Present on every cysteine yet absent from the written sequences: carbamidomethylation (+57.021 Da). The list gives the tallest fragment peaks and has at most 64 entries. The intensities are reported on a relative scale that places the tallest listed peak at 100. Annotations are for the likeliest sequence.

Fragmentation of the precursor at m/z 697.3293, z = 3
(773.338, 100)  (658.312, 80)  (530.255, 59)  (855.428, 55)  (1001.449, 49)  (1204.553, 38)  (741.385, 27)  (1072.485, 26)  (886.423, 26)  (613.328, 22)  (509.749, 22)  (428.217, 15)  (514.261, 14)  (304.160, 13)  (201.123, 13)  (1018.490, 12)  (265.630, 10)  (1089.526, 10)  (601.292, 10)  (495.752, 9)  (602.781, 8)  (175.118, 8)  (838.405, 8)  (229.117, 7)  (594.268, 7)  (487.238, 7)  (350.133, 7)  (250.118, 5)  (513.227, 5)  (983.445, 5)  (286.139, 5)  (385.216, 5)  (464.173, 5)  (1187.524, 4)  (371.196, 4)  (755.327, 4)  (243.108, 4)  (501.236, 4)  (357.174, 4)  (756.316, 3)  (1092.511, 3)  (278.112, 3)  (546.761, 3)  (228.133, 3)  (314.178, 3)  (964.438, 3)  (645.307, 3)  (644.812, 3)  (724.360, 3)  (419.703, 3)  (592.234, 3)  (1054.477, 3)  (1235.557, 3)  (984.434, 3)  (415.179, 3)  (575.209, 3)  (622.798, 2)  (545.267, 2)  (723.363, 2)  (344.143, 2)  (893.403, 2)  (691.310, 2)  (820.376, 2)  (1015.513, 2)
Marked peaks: 773.338 is y7 | 658.312 is y6 | 530.255 is y4 | 855.428 is b8 | 1001.449 is y9 | 1204.553 is b11 | 741.385 is b7 | 1072.485 is y10 | 886.423 is y8 | 613.328 is b6 | 509.749 is b9++ | 428.217 is b8++ | 514.261 is b5 | 304.160 is y2 | 201.123 is int. EV-CO | 1018.490 is b9 | 265.630 is y4++ | 1089.526 is b10 | 601.292 is y5 | 602.781 is b11++ | 175.118 is y1 | 838.405 is b8-NH3 | 229.117 is int. EV | 594.268 is b11-NH3++ | 350.133 is int. YAD | 250.118 is int. NY-CO | 513.227 is y4-NH3 | 983.445 is y9-H2O | 286.139 is int. IDG | 385.216 is b4 | 464.173 is int. NYAD | 1187.524 is b11-NH3 | 371.196 is b7++ | 755.327 is y7-H2O | 243.108 is int. QN | 357.174 is int. EVQ | 756.316 is y7-NH3 | 278.112 is int. NY | 228.133 is int. VQ | 314.178 is b3 | 724.360 is b7-NH3 | 419.703 is b8-NH3++ | 1054.477 is y10-H2O | 1235.557 is y11 | 415.179 is int. ADID | 545.267 is b10++ | 344.143 is int. DID
Putative peptide: KGQAEVQNYADIDGAPEER
ID confidence: secure, 99%
PTMs: none; Chemical formula: C87H136N26O34; Theoretical neutral mass: 2088.9712 Da; Precursor error: -2.5 ppm; Intensity explained: 93%; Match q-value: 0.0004; Precursor neutral mass: 2088.966 Da; Order not fixed by the main ion series: K1-Q3, P16-E17

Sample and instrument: The sample: organism: Synechococcus; treatment: cyanophage infection. Proteins were digested with trypsin. Precursors were fragmented using HCD; instrument: Q Exactive.